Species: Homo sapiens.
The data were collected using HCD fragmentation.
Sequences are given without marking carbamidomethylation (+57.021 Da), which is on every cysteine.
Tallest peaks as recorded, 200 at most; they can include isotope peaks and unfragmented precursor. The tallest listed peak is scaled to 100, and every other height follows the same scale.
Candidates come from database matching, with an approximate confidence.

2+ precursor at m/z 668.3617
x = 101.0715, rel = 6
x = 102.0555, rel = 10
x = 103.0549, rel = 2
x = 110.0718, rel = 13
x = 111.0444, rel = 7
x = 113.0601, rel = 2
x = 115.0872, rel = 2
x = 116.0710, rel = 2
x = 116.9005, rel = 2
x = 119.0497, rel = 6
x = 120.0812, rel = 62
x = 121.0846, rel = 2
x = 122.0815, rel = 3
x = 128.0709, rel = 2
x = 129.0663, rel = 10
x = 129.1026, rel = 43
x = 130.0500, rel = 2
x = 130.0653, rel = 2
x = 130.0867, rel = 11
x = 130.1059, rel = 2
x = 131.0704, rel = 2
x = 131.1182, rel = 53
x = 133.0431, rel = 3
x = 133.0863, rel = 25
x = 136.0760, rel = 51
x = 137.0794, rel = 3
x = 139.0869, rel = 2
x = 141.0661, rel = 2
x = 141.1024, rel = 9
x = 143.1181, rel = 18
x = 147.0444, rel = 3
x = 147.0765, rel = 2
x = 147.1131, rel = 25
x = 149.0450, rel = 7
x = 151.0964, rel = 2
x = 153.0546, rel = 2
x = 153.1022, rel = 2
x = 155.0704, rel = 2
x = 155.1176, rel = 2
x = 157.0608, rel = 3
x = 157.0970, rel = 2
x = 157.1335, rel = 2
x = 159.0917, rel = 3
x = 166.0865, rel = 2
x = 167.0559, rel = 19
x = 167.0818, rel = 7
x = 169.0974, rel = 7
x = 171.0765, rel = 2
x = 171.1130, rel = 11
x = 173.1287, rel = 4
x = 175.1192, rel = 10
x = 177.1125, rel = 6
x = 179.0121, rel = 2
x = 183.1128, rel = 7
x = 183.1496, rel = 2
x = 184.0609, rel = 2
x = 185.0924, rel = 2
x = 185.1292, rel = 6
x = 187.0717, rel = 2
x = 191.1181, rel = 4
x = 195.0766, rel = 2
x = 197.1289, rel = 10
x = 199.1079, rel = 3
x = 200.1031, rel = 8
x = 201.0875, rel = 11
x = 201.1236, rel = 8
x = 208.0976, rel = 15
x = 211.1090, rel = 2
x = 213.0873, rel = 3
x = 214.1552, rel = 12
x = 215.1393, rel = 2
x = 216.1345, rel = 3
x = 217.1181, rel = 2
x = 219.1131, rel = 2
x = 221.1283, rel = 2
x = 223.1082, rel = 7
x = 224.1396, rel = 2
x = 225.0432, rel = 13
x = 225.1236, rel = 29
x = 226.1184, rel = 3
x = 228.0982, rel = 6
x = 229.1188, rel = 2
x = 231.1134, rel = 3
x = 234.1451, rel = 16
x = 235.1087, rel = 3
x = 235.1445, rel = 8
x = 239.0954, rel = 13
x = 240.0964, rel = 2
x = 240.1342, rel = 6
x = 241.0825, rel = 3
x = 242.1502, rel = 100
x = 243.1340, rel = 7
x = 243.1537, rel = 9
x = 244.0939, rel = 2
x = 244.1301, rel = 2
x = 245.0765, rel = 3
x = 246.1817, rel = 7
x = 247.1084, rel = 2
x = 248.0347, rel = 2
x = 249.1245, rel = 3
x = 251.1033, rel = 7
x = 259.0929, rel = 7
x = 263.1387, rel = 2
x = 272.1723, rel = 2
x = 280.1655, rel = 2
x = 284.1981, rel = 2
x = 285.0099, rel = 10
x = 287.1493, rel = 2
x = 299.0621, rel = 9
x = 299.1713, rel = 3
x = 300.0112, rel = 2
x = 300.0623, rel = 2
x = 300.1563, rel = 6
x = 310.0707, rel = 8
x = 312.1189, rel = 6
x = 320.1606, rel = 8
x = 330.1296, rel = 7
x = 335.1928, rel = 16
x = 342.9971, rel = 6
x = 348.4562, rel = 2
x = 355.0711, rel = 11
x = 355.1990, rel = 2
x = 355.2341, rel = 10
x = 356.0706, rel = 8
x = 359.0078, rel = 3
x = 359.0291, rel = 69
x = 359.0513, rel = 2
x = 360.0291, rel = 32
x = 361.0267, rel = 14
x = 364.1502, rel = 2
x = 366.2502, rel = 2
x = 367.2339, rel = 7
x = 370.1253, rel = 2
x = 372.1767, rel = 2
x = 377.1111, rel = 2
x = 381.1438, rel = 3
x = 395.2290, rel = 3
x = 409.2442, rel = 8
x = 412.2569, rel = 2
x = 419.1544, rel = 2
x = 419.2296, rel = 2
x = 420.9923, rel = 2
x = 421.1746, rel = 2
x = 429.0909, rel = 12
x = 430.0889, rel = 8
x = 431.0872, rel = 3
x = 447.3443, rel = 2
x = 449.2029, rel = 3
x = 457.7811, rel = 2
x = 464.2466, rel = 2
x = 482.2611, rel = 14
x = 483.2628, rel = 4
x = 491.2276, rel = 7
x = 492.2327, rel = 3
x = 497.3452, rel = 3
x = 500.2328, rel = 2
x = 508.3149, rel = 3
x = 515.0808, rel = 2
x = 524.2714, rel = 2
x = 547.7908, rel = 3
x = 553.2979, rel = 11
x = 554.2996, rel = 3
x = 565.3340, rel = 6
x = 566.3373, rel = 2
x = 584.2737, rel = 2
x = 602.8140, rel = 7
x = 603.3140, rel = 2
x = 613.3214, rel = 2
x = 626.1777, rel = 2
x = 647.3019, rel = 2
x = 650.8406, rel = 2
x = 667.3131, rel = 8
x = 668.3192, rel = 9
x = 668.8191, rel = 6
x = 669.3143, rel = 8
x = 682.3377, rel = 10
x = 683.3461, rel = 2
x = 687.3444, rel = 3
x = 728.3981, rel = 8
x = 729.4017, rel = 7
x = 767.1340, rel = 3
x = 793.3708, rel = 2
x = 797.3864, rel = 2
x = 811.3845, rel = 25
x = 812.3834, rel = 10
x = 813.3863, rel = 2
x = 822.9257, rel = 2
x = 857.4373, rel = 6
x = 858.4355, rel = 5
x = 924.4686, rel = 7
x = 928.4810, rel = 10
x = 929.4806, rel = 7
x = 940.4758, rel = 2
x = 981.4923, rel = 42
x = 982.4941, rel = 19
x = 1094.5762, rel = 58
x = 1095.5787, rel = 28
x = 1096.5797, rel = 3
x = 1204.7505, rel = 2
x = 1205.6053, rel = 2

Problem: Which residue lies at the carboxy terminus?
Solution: Lysine (K).

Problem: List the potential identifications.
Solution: LQLGIEEAFTSK
Confidence in the match: 99%

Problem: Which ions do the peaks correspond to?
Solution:
- y1+, 147.1131
- y2+, 234.1451
- y3+, 335.1928
- y4+, 482.2611
- y5+, 553.2979
- y6+, 682.3377
- y7+, 811.3845
- y8+, 924.4686
- y9+, 981.4923
- y10+, 1094.5762
- y10++, 547.7908
- b2+, 242.1502
- b3+, 355.2341
- b4+, 412.2569
- y1-H2O+, 129.1026
- y1-NH3+, 130.0867
- y2-H2O+, 216.1345
- y2-NH3+, 217.1181
- y4-H2O+, 464.2466
- y7-H2O+, 793.3708
- y11-NH3+, 1205.6053
- y11-H2O++, 602.8140
- b2-H2O+, 224.1396
- b2-NH3+, 225.1236
- b4-NH3+, 395.2290
- b5-NH3+, 508.3149
- a2+, 214.1552
- internal LGI, 284.1981
- internal QLG, 299.1713
- internal GIE, 300.1563
- internal EEA-H2O, 312.1189
- internal AFT, 320.1606
- internal EEA, 330.1296
- internal IEE, 372.1767
- internal EAFT, 449.2029
- immonium Q, 101.0715
- immonium E, 102.0555
- immonium F, 120.0812
- immonium F M+1, 121.0846
- b2+ M+1, 243.1537
- y4+ M+1, 483.2628
- y5+ M+1, 554.2996
- y11-H2O++ M+1, 603.3140
- y6+ M+1, 683.3461
- y7+ M+1, 812.3834
- y7+ M+2, 813.3863
- y9+ M+1, 982.4941
- y10+ M+1, 1095.5787
- y10+ M+2, 1096.5797

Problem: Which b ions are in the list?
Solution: b2, b3 and b4.

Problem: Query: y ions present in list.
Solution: y1, y2, y3, y4, y5, y6, y7, y8, y9 and y10.

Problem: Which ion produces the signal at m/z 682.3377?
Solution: Identity of m/z 682.3377: y6+ - the last 6 residues (EAFTSK), charge 1+.